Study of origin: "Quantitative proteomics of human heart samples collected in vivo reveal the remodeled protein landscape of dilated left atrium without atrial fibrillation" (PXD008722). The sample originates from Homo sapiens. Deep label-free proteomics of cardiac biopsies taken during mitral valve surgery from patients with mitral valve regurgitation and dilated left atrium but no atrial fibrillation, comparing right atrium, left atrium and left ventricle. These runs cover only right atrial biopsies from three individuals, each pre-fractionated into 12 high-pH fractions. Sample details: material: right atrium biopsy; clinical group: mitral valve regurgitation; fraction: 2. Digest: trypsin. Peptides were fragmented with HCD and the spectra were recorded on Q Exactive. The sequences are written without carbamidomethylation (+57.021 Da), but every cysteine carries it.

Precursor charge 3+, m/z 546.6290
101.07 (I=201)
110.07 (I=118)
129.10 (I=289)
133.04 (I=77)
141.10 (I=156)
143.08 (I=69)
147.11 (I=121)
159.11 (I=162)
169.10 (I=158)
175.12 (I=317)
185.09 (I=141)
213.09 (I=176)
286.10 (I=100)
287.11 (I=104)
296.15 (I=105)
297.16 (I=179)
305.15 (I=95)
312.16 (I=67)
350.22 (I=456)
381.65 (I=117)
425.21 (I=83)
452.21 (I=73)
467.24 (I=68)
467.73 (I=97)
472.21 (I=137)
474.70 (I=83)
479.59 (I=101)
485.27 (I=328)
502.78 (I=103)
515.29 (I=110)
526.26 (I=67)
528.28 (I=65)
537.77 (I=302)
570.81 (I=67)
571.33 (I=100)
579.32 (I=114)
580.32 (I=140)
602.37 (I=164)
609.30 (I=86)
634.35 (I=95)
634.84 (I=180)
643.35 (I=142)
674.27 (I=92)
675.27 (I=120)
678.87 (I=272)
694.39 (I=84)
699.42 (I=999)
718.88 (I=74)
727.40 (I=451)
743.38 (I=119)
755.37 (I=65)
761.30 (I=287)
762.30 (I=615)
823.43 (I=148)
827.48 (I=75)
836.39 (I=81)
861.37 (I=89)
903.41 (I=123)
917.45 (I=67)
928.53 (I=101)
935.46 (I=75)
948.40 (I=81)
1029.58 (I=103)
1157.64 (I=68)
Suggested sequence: [+42.0106]-AAPAQQTTQPGGGKRK 99%
Theoretical neutral mass: 1636.8645 Da
Error: +0.4 ppm
Bonds covered: 10 of 15
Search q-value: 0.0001
Organism: Homo sapiens
Precursor neutral mass: 1636.865 Da
Residues the ladder does not order: A1-A2, G11-R15
Fragment matches:
Imm-Q: 101.07
y1-H2O: 129.10
y1: 147.11
b2: 185.09
internal-PAQ: 297.16
y7^2: 350.22
internal-PAQQ: 425.21
y14^3: 485.27
y10^2: 515.29
internal-PAQQT: 526.26
y11-NH3^2: 570.81
y11^2: 579.32
y6: 602.37
b6: 609.30
y12-H2O^2: 634.35
y12-NH3^2: 634.84
y12^2: 643.35
y13^2: 678.87
y7: 699.42
y14-NH3^2: 718.88
y14^2: 727.40
y8: 827.48
y9: 928.53
y10: 1029.58
y11: 1157.64